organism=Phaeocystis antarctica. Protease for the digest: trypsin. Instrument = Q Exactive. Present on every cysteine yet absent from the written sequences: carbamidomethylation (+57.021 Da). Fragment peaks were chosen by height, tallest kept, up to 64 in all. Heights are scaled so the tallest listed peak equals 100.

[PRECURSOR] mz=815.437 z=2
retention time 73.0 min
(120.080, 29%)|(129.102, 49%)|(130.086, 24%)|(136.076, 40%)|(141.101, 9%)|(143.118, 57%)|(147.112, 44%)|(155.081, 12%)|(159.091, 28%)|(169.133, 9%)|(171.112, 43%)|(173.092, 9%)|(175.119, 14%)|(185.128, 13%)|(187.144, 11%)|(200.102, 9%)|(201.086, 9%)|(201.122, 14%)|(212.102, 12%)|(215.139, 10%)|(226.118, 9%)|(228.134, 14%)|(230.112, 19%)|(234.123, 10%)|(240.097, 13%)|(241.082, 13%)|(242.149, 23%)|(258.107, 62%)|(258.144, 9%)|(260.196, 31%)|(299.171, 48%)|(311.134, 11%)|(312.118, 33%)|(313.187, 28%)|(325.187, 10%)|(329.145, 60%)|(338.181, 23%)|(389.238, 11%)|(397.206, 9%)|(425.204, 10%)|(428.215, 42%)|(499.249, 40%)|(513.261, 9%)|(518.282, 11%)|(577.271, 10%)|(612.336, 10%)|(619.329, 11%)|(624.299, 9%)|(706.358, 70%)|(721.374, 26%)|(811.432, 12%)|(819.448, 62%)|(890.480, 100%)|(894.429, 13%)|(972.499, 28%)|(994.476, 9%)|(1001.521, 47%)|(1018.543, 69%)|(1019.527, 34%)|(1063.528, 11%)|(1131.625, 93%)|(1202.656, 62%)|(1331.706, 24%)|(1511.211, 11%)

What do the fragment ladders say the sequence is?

The precursor appears at m/z 815.437 with charge 2+; its neutral mass is 1628.859 Da.

With water plus a proton (19.018) as the starting point, the y ladder from the C-terminus reads:
y1 147.112: +128.094 = K
y2 260.196: +113.084 = L/I
y3 389.238: +129.042 = E
y4 518.282: +129.044 = E
y5 619.329: +101.047 = T
y6 706.358: +87.029 = S
y7 819.448: +113.090 = L/I
y8 890.480: +71.032 = A
y9 1018.543: +128.063 = Q
y10 1131.625: +113.082 = L/I
y11 1202.656: +71.031 = A
y12 1331.706: +129.050 = E
Delta (MH+ - last y): 298.16 = a gap that this step does not resolve

With a proton (1.007) as the starting point, the b ladder from the N-terminus reads:
b2 171.112: +170.105 = a gap that could be A + V, or G + L/I
b3 299.171: +128.059 = Q
b4 428.215: +129.044 = E
b5 499.249: +71.034 = A
b6 612.336: +113.087 = L/I
b8 811.432: +199.096 = a gap that could be A + Q

The steps fix [170.105]QEALQALSTEELK, where a mass stands for residues that they leave open. Any L could be I.

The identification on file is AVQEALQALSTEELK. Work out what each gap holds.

170.105 Da is AV, whose residues add up to 170.106.
Its calculated mass is 1628.862 Da, and the precursor gives 1628.859.

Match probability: 99%
Interpreted peaks: 129.102 y1-H2O+, 130.086 y1-NH3+, 143.118 a2+, 147.112 y1+, 171.112 b2+, 173.092 internal-EA-CO, 185.128 internal-AL, 200.102 internal-QA, 201.086 internal-EA, 201.122 internal-LS, 228.134 internal-VQ, 230.112 internal-QE-CO, 240.097 internal-QE-H2O, 242.149 internal-LQ, 258.107 internal-QE, 260.196 y2+, 299.171 b3+, 311.134 internal-QEA-H2O, 313.187 internal-ALQ, 329.145 internal-QEA, 389.238 y3+, 428.215 b4+, 499.249 b5+, 518.282 y4+, 612.336 b6+, 619.329 y5+, 706.358 y6+, 721.374 y13-H2O++, 811.432 b8+, 819.448 y7+, 890.480 y8+, 1001.521 y9-NH3+, 1018.543 y9+, 1131.625 y10+, 1202.656 y11+, 1331.706 y12+